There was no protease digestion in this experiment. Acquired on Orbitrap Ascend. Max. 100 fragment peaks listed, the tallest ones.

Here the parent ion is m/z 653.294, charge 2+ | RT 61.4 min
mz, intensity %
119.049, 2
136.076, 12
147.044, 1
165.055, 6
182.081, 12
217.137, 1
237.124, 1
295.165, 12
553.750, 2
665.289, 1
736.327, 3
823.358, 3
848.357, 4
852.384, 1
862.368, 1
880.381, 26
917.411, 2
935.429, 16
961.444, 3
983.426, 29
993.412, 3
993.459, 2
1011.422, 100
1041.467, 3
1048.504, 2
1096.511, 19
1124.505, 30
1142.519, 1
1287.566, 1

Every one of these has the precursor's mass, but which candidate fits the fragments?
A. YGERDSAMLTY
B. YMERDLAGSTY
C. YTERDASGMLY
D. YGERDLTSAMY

C, YTERDASGMLY. Series b and y, matched ions: 3 for A, 3 for B, 10 for C and 4 for D.

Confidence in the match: very high, 99%
Assigned peaks:
  136.08 imm. Y
  182.08 y1
  237.12 a2
  295.17 y2
  553.75 b10-H2O²⁺
  665.29 b5
  736.33 b6
  823.36 b7
  852.38 a8
  862.37 b8-H2O
  880.38 b8
  983.43 a9
  993.41 b9-H2O
  1011.42 b9
  1041.47 y9
  1096.51 a10
  1124.51 b10
  1142.52 y10